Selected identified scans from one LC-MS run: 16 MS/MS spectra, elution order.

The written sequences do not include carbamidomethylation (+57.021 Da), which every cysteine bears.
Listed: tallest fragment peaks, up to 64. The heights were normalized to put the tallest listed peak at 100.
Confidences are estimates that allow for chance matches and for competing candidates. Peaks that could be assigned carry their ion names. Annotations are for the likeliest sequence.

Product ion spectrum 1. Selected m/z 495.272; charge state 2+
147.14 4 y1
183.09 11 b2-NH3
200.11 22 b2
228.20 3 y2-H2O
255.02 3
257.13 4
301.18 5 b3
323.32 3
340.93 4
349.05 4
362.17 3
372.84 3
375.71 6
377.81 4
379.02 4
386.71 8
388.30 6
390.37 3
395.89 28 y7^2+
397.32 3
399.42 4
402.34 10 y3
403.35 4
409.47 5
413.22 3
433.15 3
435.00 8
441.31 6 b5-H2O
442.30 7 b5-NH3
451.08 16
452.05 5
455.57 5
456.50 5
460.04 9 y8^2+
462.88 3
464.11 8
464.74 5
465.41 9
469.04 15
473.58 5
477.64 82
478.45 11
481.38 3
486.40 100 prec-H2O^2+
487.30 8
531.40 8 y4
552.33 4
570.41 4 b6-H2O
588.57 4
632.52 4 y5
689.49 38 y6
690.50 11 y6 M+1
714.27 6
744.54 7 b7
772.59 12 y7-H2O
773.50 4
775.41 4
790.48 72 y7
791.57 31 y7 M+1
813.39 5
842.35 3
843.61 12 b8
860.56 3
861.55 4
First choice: AQTGTERVK
Assignment confidence: 99%
Residues whose order the peaks leave open: none

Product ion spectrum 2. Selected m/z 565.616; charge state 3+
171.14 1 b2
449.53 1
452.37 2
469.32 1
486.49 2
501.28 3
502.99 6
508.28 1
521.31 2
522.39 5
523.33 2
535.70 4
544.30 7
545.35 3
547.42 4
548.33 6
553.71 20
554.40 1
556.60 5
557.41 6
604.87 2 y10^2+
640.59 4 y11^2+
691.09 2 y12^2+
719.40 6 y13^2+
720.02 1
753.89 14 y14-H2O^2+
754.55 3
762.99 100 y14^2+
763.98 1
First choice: AVSGTAYTAPRNETEK
Assignment confidence: 90%
Residues whose order the peaks leave open: A1-V2, Y7-K16

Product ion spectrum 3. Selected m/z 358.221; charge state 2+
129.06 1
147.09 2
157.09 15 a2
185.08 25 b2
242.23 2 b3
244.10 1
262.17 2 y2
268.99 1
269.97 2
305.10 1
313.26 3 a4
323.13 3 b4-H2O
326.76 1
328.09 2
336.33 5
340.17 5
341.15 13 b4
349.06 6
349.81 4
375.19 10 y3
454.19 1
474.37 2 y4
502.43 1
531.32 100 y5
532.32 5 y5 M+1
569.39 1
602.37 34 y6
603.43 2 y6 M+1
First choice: IAGVIDK
Assignment confidence: 99%
Residues whose order the peaks leave open: D6-K7

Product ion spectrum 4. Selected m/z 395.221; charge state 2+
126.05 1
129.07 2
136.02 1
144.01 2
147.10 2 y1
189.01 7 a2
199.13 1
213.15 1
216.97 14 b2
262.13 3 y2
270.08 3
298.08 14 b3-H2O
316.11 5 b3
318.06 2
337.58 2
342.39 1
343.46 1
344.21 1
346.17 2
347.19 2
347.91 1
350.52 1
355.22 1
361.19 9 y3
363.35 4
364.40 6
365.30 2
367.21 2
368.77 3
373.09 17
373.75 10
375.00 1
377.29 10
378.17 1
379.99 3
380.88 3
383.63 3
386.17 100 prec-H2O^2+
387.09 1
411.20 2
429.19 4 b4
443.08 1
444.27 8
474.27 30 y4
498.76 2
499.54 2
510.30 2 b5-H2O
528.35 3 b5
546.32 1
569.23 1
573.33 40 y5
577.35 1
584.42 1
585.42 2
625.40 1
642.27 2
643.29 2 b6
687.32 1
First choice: DTVLVDK
Assignment confidence: 99%
Residues whose order the peaks leave open: D1-T2

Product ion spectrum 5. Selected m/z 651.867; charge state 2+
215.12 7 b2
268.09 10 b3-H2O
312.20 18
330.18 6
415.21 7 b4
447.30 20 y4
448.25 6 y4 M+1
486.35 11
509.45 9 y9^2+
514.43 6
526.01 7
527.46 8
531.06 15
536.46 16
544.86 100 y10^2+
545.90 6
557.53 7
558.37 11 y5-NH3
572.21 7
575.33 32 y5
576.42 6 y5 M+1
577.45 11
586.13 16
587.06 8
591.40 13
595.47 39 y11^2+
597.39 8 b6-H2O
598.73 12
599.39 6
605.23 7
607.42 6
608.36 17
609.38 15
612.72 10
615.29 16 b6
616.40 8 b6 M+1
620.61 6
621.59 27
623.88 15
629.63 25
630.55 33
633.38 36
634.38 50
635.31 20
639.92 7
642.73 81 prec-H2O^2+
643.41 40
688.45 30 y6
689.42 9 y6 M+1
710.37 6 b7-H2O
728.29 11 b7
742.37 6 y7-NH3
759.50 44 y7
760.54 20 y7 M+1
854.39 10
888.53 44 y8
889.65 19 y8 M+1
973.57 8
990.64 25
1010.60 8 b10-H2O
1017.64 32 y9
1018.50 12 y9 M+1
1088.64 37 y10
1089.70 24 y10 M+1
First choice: LTAEEAIQTAKK
Assignment confidence: 99%
Residues whose order the peaks leave open: T9-K12

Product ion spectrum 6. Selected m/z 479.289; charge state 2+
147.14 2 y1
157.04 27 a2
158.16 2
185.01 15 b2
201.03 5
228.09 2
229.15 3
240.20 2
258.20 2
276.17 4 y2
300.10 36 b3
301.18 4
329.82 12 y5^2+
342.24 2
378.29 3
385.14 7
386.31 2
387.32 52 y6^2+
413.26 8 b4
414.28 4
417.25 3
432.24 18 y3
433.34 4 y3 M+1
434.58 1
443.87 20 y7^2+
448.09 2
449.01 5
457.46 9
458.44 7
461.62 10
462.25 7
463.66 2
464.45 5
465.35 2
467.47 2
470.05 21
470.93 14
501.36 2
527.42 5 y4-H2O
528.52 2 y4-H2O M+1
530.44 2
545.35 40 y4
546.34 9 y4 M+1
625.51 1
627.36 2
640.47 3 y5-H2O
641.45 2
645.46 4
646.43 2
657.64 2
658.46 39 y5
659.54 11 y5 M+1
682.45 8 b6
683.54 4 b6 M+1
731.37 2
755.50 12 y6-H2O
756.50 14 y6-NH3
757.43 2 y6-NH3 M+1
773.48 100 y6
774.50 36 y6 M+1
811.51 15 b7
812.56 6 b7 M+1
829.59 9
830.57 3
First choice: AIDLLREK
Assignment confidence: 99%
Residues whose order the peaks leave open: none

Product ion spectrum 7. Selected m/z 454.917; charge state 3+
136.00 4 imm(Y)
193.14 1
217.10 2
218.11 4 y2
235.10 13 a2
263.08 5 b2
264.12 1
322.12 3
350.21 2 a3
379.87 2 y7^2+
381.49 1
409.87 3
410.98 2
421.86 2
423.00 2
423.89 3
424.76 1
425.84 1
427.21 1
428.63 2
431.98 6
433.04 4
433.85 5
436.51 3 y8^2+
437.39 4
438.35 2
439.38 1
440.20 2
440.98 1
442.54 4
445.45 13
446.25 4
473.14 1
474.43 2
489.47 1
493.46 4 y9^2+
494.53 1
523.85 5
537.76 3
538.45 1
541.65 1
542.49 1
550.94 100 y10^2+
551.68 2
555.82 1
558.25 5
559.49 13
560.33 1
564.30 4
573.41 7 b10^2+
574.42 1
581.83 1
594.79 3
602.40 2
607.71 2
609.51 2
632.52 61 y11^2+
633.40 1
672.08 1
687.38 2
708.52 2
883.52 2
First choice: VYDNIRIAAEAK
Assignment confidence: 99%
Residues whose order the peaks leave open: R6-E10, A11-K12

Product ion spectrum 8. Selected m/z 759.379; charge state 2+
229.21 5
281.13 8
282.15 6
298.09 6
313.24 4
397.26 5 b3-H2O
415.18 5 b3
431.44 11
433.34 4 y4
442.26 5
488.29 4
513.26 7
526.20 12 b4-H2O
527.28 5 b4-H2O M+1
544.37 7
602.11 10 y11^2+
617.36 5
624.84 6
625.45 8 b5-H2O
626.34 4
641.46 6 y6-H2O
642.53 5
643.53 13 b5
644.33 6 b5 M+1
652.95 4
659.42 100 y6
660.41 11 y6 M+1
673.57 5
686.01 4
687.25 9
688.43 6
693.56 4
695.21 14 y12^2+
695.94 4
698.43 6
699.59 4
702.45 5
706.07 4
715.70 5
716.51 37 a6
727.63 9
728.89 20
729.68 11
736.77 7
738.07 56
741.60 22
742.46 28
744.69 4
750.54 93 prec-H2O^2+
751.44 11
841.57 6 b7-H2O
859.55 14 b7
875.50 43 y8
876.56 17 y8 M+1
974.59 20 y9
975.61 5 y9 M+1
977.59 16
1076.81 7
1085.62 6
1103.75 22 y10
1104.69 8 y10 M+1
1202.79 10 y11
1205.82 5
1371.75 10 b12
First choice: EWVEVTDPETGKK
Assignment confidence: 99%
Residues whose order the peaks leave open: T6-D7, P8-E9, T10-K12

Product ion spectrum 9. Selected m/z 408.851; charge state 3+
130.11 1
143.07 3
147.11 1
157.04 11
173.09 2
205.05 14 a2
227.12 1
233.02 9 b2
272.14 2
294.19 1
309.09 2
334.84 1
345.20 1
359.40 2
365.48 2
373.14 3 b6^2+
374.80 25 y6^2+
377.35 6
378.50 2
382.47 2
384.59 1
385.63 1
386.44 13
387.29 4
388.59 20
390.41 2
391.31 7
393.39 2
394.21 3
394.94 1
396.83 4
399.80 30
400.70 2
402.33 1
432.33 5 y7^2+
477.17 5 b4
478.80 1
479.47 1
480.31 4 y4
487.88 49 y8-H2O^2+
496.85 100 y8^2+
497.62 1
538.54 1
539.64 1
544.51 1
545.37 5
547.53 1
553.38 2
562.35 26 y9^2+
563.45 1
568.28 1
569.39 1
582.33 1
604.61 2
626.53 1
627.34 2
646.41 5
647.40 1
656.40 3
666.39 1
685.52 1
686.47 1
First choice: TMEDMHSVFK
Assignment confidence: 99%
Residues whose order the peaks leave open: M5-H6, S7-K10

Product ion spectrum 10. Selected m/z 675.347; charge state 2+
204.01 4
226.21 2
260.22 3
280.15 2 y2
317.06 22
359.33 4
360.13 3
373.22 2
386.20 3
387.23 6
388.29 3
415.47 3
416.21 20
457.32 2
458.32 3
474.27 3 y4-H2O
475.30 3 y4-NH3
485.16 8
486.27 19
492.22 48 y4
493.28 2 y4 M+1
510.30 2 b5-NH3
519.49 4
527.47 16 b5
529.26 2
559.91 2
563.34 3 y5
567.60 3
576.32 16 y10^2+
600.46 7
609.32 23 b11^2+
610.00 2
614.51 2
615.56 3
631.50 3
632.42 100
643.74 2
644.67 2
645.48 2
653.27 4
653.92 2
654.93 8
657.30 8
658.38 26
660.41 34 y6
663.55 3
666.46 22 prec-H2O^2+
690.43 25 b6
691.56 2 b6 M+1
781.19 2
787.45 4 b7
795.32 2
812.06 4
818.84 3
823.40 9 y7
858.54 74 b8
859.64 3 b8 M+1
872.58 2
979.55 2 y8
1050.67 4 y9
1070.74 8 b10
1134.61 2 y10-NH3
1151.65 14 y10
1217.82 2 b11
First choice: VVTARYPAPDFN
Assignment confidence: 99%
Residues whose order the peaks leave open: P9-D10

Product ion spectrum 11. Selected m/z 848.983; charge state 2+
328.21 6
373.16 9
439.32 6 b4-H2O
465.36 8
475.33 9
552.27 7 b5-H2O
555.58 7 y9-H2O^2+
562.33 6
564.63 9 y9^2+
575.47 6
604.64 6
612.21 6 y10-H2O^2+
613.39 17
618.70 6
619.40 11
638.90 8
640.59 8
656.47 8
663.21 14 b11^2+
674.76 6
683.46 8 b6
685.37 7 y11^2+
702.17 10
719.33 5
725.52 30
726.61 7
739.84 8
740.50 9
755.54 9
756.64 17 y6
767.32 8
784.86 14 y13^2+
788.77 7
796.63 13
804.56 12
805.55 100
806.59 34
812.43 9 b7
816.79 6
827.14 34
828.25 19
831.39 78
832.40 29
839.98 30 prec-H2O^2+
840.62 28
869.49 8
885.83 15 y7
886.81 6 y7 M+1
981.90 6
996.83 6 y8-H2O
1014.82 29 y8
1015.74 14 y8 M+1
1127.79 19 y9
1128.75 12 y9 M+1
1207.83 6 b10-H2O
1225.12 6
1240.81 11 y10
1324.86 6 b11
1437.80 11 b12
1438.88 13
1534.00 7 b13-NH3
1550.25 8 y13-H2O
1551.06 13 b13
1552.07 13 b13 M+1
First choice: EAQQLIEEQRVLLK
Assignment confidence: 99%
Residues whose order the peaks leave open: A2-Q3, Q9-V11

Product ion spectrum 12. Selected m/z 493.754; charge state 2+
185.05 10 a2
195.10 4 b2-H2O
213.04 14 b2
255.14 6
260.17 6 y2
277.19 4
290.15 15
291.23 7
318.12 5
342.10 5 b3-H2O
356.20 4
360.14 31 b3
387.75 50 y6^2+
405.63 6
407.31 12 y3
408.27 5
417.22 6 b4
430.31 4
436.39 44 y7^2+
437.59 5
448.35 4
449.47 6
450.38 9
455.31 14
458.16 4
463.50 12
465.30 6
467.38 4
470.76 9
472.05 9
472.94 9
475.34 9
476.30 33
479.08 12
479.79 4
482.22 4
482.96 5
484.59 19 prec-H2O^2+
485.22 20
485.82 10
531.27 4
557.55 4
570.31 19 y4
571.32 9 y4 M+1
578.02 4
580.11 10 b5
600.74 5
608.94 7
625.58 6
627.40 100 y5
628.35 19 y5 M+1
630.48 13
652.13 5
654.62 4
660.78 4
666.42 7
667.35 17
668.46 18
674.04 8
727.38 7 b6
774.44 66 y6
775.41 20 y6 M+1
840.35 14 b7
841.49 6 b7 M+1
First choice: DPFGYFLK
Assignment confidence: 99%
Residues whose order the peaks leave open: none

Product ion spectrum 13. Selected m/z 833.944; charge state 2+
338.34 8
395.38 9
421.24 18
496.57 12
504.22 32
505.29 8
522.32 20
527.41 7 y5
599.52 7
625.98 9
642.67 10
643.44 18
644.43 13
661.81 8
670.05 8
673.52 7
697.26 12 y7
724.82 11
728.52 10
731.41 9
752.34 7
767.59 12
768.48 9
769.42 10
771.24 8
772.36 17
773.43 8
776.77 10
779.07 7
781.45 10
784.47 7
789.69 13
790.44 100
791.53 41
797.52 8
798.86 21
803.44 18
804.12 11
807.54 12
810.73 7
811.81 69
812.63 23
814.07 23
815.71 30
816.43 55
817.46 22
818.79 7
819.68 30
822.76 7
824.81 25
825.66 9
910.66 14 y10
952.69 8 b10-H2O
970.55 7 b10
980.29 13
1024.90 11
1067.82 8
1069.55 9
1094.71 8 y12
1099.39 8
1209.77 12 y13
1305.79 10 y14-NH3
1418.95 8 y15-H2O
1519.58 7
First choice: ETNIDALAAALGSVHGK
Assignment confidence: 99%
Residues whose order the peaks leave open: E1-I4, A6-L7, L11-G12, S13-K17

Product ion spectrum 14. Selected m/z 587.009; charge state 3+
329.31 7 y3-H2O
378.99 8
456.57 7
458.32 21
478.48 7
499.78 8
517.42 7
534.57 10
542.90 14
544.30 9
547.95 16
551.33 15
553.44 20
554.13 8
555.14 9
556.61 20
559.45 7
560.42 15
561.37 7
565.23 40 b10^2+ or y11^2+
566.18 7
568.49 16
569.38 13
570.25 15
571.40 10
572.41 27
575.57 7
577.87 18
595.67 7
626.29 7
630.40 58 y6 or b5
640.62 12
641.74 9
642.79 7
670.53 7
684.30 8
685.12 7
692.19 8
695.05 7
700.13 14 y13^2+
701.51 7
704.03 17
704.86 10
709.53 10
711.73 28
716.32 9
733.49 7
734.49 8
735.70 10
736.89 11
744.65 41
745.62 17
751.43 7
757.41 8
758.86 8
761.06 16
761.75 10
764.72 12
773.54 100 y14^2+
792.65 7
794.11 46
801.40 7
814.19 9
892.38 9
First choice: NVFLRGLESLPVSLSK
Assignment confidence: 90%
Residues whose order the peaks leave open: N1-V2, L4-K16

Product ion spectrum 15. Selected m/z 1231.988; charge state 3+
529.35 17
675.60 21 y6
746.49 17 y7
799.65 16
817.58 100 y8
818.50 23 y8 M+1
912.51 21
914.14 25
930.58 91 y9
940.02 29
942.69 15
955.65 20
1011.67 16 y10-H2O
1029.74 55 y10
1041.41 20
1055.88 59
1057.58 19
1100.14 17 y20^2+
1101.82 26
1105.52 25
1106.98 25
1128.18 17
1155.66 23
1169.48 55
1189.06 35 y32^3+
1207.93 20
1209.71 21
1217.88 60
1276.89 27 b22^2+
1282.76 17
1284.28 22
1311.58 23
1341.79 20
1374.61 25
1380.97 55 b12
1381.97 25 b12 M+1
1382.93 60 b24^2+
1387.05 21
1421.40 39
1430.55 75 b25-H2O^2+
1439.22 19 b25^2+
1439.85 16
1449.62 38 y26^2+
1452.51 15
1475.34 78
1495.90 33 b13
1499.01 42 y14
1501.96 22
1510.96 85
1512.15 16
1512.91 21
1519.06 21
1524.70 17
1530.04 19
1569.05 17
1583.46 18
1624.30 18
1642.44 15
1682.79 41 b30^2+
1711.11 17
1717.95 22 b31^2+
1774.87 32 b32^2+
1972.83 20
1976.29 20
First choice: EILDVIIKEEVVDPEDIDMLQDLVLAATNEALK
Assignment confidence: 90%
Residues whose order the peaks leave open: I2-I7, K8-V12, P14-M19, L20-D22, T28-E30

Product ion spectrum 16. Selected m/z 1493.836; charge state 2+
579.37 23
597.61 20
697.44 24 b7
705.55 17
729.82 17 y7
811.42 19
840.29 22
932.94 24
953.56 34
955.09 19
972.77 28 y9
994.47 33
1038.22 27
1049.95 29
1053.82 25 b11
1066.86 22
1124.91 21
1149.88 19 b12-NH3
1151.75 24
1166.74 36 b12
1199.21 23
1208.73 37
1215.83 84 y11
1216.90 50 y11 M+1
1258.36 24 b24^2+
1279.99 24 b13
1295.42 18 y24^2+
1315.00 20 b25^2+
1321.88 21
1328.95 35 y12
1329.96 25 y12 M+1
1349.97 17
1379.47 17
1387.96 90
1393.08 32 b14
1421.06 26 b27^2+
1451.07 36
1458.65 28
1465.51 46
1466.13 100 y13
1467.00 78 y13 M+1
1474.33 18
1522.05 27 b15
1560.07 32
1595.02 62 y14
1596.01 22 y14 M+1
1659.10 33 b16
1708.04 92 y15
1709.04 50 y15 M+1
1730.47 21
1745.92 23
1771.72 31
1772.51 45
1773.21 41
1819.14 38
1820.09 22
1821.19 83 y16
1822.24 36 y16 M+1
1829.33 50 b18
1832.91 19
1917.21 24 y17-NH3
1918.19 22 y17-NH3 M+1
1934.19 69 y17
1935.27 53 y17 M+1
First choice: VNPSSVILSGVLLLEHLGWNEAADLVIK
Assignment confidence: 99%
Residues whose order the peaks leave open: V1-S4, S5-I7, L8-V11, N20-E21, A22-D24, V26-I27

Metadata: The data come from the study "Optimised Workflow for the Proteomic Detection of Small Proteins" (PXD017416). The sample analysed here came from Bacillus subtilis subsp. subtilis str. 168. Recorded for this sample: strain: 168 trp+; material: cells; extract: Lys-C digest; method: LTQ Orbitrap Elite, CID. Note that fragmentation was by CID. Fragments were measured at unit resolution, so match them within 0.5 m/z.